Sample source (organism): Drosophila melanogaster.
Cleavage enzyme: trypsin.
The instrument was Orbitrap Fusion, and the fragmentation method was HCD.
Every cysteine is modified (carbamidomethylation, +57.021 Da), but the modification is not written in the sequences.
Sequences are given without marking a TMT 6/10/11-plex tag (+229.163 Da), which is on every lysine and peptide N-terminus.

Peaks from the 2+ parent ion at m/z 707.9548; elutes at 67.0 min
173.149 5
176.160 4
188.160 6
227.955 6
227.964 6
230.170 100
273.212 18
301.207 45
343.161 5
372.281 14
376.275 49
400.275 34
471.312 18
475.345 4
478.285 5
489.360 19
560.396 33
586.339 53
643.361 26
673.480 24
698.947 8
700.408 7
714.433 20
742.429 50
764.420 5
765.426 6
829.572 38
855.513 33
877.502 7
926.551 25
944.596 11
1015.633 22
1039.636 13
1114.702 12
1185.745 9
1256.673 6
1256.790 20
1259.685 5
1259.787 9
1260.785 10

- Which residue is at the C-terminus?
  Lysine, written K.

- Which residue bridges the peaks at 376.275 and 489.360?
  The spacing of 113.085 matches leucine or isoleucine (L/I), whose residue mass is 113.084.

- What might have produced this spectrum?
  AVADGVIALK - 99%

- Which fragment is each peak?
  376.275: y1
489.360: y2
560.396: y3
673.480: y4
829.572: y6
944.596: y7
1015.633: y8
1114.702: y9
301.207: b1
400.275: b2
471.312: b3
586.339: b4
643.361: b5
742.429: b6
855.513: b7
926.551: b8
1039.636: b9
273.212: a1
372.281: a2
714.433: a6
698.947: precursor-18^2
343.161: int(VADG)
230.170: tag ion